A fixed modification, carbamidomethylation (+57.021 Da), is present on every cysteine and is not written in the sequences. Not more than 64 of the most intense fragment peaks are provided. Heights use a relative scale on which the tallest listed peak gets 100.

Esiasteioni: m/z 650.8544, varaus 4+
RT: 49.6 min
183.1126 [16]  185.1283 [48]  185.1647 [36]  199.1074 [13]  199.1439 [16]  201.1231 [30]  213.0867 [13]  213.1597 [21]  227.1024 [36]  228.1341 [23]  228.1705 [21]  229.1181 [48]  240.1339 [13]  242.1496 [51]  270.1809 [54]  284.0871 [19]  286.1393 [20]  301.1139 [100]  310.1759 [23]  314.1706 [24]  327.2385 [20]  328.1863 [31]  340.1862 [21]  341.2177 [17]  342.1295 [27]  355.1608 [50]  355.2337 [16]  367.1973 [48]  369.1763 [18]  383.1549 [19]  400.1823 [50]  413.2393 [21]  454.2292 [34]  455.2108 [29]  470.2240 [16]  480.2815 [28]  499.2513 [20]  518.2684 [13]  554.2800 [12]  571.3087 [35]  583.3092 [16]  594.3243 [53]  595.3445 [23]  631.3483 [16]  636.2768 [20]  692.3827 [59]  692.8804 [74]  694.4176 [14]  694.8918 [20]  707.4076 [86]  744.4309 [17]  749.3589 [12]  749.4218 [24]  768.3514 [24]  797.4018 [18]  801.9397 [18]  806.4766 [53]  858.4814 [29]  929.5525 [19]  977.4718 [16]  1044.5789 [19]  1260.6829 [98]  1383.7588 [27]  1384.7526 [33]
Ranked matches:
#1 NGEVVEGTVIDVKPDEIVLNIGYK [near certain, 99%]
Calculated mass: 2599.3745 Da | Cleavages seen: 14 of 23 | Precursor neutral mass: 2599.388 Da
Fragment ions:
y2 310.18
y3 367.20
y4 480.28
y5 594.32
y6 707.41
y7 806.48
y11 1260.68
y12++ 694.89
y13++ 744.43
y14++ 801.94
y15++ 858.48
b3 301.11
b4 400.18
b5 499.25
b3-NH3 284.09
b4-NH3 383.15
b8-H2O 768.35
GEV internal 286.14
EVV internal 328.19
LNI internal 341.22
PDE internal 342.13
PDEI internal 455.21
KPDE internal 470.22
PDEIV internal 554.28

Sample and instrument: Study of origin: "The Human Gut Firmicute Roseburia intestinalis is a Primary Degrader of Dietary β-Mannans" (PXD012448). The origin of the sample is Roseburia intestinalis L1-82. The sample: strain: L1-82; genome: PRJNA30005; medium: YCFA with 0.5% glucose; time: mid-exponential phase. Enzyme used for proteolysis: trypsin. Instrument = Q Exactive; fragmentation = HCD.